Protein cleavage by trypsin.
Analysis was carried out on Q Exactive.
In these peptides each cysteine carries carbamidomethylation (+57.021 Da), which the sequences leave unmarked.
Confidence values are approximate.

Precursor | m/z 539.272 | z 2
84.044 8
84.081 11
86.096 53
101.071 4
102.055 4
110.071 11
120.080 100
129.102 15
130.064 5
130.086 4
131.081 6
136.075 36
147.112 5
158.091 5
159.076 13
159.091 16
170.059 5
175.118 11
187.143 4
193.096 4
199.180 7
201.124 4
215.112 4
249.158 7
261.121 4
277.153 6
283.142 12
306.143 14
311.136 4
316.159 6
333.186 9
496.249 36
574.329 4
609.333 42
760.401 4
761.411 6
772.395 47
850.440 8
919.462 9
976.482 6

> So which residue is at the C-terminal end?
Residue: arginine (R).

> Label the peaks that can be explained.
{"86.096": "immonium L/I", "120.080": "immonium F", "131.081": "a2", "136.075": "immonium Y", "158.091": "y1-NH3", "159.076": "b2", "175.118": "y1", "215.112": "y2-NH3", "249.158": "internal YL-CO", "277.153": "internal YL", "283.142": "internal FY-CO", "306.143": "b3", "311.136": "internal FY", "316.159": "y3-NH3", "333.186": "y3", "496.249": "y4", "609.333": "y5", "772.395": "y6", "919.462": "y7", "976.482": "y8"}

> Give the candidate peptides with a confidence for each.
* TGFYLYTGR: confident, 99%

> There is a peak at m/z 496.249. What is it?
Peak m/z 496.249 -> y4: the last 4 residues (YTGR), charge 1+.

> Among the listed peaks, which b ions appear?
b2 and b3.

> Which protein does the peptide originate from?
Tryptophan--tRNA ligase, cytoplasmic (MEDL_12931, A0A8S3QR93), residues 466 to 474 (other genes whose proteins hold it: 1).